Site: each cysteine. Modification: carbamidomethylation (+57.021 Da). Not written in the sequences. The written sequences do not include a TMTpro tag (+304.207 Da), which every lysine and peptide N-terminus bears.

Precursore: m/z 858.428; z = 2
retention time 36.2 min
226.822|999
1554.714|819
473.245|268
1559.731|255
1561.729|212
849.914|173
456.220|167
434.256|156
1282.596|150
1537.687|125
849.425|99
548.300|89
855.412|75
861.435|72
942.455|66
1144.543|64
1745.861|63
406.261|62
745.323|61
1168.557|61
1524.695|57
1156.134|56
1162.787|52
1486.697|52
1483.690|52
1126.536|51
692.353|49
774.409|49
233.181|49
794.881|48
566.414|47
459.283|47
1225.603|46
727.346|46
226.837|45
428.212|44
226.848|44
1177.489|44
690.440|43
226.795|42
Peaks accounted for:
406.261  a1
434.256  b1
456.220  y4-NH3
473.245  y4
548.300  b2
692.353  b4
774.409  y7
849.425  parent-H2O^2
849.914  parent-NH3^2
855.412  b5
861.435  y8
942.455  b6
1126.536  b8-H2O
1144.543  b8
1168.557  y11
1225.603  b9-H2O
1282.596  y12
1524.695  b12-NH3
Leading candidate: ENGSYSTTVPNSR - confident, 99%
Calculated monoisotopic mass: 1714.8447 Da
Explained intensity: 35%
Bonds covered: 7 of 12
Observed mass: 1714.841 Da
Residues whose order the peaks leave open: G3-S4, P10-R13

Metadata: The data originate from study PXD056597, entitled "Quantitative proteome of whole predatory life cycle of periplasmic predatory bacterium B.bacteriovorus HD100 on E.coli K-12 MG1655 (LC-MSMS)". The sample material stems from Bdellovibrio bacteriovorus HD100. The sample: strain: HD100 and K-12 MG1655; material: cell pellet; genotype: wild type; medium: Ca/HEPES buffer. The proteins had been digested by trypsin. Acquired on Orbitrap Fusion Lumos.